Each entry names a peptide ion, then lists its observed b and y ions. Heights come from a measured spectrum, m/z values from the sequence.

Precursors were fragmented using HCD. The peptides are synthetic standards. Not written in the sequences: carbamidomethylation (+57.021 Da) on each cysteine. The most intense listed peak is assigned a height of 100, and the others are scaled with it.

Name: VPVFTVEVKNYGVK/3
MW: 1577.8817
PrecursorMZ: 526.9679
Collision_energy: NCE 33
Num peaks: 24
147.113 20 y1
197.128 35 b2
246.181 4 y2
296.197 2 b3
303.203 3 y3
354.706 3 y6(2+)
404.240 16 y7(2+)
443.265 1 b4
466.266 4 y4
468.761 3 y8(2+)
518.295 12 y9(2+)
544.313 4 b5
568.819 22 y10(2+)
580.309 13 y5
642.353 100 y11(2+)
691.888 37 y12(2+)
708.404 14 y6
740.414 27 y13(2+)
772.424 3 b7
807.472 11 y7
936.515 19 y8
1035.583 11 y9
1136.631 10 y10
1283.699 6 y11

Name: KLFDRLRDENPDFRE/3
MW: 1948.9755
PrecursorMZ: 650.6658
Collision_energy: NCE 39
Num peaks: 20
148.060 8 y1
242.186 3 b2
332.158 3 y5(2+)
451.230 100 y3
465.288 3 b7(2+)
504.282 5 b4
522.801 19 b8(2+)
566.257 3 y4
587.322 7 b9(2+)
644.344 11 b10(2+)
645.807 2 y10(2+)
660.383 3 b5
663.310 11 y5
692.870 2 b11(2+)
723.858 1 y11(2+)
750.384 39 b12(2+)
777.353 9 y6
823.918 1 b13(2+)
906.395 6 y7
1021.422 2 y8

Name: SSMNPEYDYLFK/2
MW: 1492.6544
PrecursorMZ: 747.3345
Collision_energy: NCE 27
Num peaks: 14
147.113 8 y1
294.181 14 y2
306.112 9 b3
407.265 6 y3
420.155 18 b4
537.761 10 y8(2+)
570.329 8 y4
594.782 5 y9(2+)
685.356 9 y5
848.419 11 y6
977.461 7 y7
1074.514 100 y8
1188.557 35 y9
1200.488 4 b10

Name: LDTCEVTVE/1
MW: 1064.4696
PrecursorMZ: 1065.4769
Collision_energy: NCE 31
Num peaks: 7
229.118 40 b2
247.129 27 y2
330.166 51 b3
490.197 100 b4
619.239 85 b5
718.308 54 b6
819.355 22 b7

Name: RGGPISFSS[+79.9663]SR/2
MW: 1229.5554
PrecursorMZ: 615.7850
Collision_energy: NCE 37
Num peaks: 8
175.119 100 y1
214.130 9 b2
262.151 70 y2
271.151 18 b3
481.288 47 b5
568.320 61 b6
715.389 81 b7
802.421 12 b8

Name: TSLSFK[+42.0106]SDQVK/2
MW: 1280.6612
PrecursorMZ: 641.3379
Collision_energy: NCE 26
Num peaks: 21
147.113 8 y1
189.087 20 b2
246.181 5 y2
302.171 6 b3
373.706 1 y6(2+)
374.240 4 y3
389.203 9 b4
447.240 12 y7(2+)
489.267 8 y4
490.756 11 y8(2+)
536.271 1 b5
547.298 35 y9(2+)
576.299 34 y5
590.814 3 y10(2+)
706.377 3 b6
746.404 37 y6
893.473 42 y7
980.505 100 y8
1093.589 21 y9
1135.563 3 b10
1180.621 2 y10

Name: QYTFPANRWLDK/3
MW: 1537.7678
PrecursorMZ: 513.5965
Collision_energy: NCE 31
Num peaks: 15
147.113 11 y1
262.140 9 y2
292.129 2 b2
375.224 2 y3
416.227 1 y6(2+)
451.746 5 y7(2+)
500.272 100 y8(2+)
561.303 2 y4
573.806 18 y9(2+)
624.330 13 y10(2+)
696.838 3 b11(2+)
705.862 2 y11(2+)
831.447 5 y6
902.484 7 y7
999.537 14 y8

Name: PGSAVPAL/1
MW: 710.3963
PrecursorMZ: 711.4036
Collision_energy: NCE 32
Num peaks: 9
155.081 31 b2
203.139 8 y2
242.114 32 b3
300.192 100 y3
412.219 12 b5
470.297 16 y5
509.272 3 b6
557.329 2 y6
580.309 11 b7

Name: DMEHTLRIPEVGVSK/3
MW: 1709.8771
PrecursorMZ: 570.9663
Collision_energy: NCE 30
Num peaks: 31
147.113 32 y1
234.145 55 y2
247.075 30 b2
333.213 5 y3
358.203 14 y7(2+)
376.117 7 b3
390.235 10 y4
442.208 45 b7(2+)
492.795 9 y9(2+)
498.750 23 b8(2+)
513.176 13 b4
547.277 2 b9(2+)
549.338 22 y10(2+)
599.861 76 y11(2+)
611.798 23 b10(2+)
614.224 6 b5
618.346 5 y6
661.332 15 b11(2+)
668.391 100 y12(2+)
689.843 67 b12(2+)
715.398 41 y7
727.308 2 b6
732.912 94 y13(2+)
739.377 20 b13(2+)
782.893 12 b14(2+)
798.432 2 y14(2+)
828.483 6 y8
883.409 7 b7
996.493 10 b8
1222.589 2 b10
1378.678 9 b12

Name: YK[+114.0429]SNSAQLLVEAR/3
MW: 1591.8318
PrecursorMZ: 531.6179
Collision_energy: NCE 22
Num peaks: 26
136.074 5 imm(Y)
237.637 2 y4(2+)
246.156 11 y2
294.179 11 y5(2+)
347.661 4 b5(2+)
350.721 10 y6(2+)
375.199 26 y3
383.180 14 b6(2+)
406.208 3 b2
414.751 8 y7(2+)
447.209 39 b7(2+)
474.267 100 y4
503.751 45 b8(2+)
560.293 18 b9(2+)
587.351 88 y5
594.323 2 y11(2+)
607.283 3 b4
609.828 4 b10(2+)
674.349 2 b11(2+)
694.315 21 b5
700.435 60 y6
765.353 28 b6
828.494 32 y7
893.411 43 b7
1006.495 21 b8
1119.579 2 b9

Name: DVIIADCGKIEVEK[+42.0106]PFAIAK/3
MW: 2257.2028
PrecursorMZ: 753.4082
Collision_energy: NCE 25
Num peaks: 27
147.113 4 y1
215.103 75 b2
218.150 15 y2
323.700 2 y6(2+)
328.187 74 b3
331.234 3 y3
402.271 3 y4
408.753 3 y7(2+)
441.271 19 b4
473.274 2 y8(2+)
512.308 7 b5
522.808 4 y9(2+)
549.340 3 y5
607.808 2 b11(2+)
646.392 62 y6
736.430 2 y13(2+)
873.958 33 y15(2+)
909.477 100 y16(2+)
945.540 21 y8
964.495 2 b17(2+)
966.019 72 y17(2+)
1022.561 18 y18(2+)
1044.609 10 y9
1085.566 10 b10
1173.651 13 y10
1214.609 8 b11
1286.735 11 y11

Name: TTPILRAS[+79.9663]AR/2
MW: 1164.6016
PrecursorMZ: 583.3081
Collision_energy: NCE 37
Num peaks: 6
175.119 87 y1
203.103 90 b2
246.156 100 y2
482.260 38 y8(2+)
682.425 15 b6
963.514 44 y8

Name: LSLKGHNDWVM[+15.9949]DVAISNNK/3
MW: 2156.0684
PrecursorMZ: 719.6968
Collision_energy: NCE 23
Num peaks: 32
147.113 8 y1
201.123 12 b2
261.156 8 y2
375.199 13 y3
433.230 32 b8(2+)
462.231 42 y4
504.245 25 y9(2+)
526.270 53 b9(2+)
553.779 12 y10(2+)
575.315 42 y5
575.804 90 b10(2+)
646.352 100 y6
646.819 18 y11(2+)
649.322 68 b11(2+)
704.332 11 y12(2+)
706.835 64 b12(2+)
745.420 30 y7
756.369 64 b13(2+)
791.888 50 b14(2+)
848.430 40 b15(2+)
860.447 60 y8
865.453 15 b8
891.946 16 b16(2+)
922.441 14 y16(2+)
948.967 12 b17(2+)
978.983 12 y17(2+)
1005.989 8 b18(2+)
1007.483 77 y9
1022.499 9 y18(2+)
1051.532 12 b9
1106.551 22 y10
1150.600 19 b10